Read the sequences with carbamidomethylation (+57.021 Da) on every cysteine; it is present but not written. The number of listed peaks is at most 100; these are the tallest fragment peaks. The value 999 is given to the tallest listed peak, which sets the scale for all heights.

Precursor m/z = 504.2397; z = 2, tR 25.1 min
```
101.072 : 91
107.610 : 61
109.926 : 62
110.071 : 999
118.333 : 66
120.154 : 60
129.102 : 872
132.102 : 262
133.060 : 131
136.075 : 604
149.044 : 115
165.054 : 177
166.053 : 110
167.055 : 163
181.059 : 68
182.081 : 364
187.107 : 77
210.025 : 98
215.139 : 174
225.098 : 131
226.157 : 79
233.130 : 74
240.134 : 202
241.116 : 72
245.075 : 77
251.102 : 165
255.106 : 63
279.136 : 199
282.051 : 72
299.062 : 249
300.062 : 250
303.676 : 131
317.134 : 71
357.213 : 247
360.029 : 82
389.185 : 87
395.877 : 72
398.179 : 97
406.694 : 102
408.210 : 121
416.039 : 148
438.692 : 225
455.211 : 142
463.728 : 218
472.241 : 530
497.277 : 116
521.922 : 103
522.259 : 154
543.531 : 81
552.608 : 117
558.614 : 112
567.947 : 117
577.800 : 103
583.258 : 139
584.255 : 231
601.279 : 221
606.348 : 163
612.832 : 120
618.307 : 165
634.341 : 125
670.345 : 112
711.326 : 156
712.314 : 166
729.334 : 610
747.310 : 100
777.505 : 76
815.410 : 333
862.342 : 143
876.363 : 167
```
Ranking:
  KEVDEQM(+15.99)L: very high, 99%
Formula: C41H70N10O17S | Theoretical neutral mass: 1006.4641 Da | Precursor mass error: +0.7 ppm | Explained intensity: 32% | Backbone bonds with an ion: 5 of 7 | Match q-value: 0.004 | Neutral mass: 1006.465 Da
Ion assignments: Imm-Q (101.07), y1 (132.10), y2-CH4SO (215.14), b2-H2O (240.13), b2-NH3 (241.12), y2 (279.14), b3 (357.21), y3-H2O (389.19), b7²⁺ (438.69), b4-NH3 (455.21), b4 (472.24), b5-NH3 (584.26), b5 (601.28), b6-H2O (711.33), b6-NH3 (712.31), b6 (729.33), y7-NH3 (862.34), b7 (876.36)

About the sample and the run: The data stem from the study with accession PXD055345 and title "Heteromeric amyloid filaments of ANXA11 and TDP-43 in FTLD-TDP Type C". The sample material stems from Homo sapiens. Experimental condition: material: prefrontal cortex, sarkosyl-insoluble filament extract; clinical group: FTLD-TDP type C; extract: sarkosyl-insoluble, chymotrypsin digest; fraction: 5. The peptides come from proteins digested with chymotrypsin. Fragmentation by HCD; spectra measured on Q Exactive Plus.